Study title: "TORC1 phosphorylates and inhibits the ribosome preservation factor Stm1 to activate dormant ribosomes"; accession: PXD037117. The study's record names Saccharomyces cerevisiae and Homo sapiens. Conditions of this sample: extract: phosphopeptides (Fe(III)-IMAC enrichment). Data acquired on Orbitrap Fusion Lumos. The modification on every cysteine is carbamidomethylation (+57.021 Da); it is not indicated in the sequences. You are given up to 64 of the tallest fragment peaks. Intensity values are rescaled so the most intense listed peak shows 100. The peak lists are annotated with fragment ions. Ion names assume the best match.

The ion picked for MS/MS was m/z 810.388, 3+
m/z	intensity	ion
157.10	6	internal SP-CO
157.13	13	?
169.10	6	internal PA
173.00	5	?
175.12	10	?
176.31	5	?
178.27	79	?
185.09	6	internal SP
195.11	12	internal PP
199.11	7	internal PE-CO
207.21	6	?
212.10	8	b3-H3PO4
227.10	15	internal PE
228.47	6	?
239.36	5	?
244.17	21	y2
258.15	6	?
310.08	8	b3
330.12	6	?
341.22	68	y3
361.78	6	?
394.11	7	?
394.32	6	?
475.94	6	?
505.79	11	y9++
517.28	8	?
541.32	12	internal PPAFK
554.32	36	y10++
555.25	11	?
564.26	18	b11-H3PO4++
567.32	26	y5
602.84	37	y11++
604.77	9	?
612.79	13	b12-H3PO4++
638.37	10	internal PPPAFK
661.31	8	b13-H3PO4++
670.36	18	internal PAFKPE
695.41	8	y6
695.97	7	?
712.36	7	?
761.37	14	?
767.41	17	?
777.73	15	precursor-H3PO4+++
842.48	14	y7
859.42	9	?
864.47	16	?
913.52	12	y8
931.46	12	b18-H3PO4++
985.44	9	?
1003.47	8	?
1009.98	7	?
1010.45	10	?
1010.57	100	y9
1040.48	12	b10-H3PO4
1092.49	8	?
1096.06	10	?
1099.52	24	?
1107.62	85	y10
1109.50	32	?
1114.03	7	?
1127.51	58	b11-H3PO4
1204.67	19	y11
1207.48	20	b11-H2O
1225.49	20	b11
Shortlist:
#1 AAS(ph)SDQLRDNSPPPAFKPEPPK	80%
#2 AASS(ph)DQLRDNSPPPAFKPEPPK	20%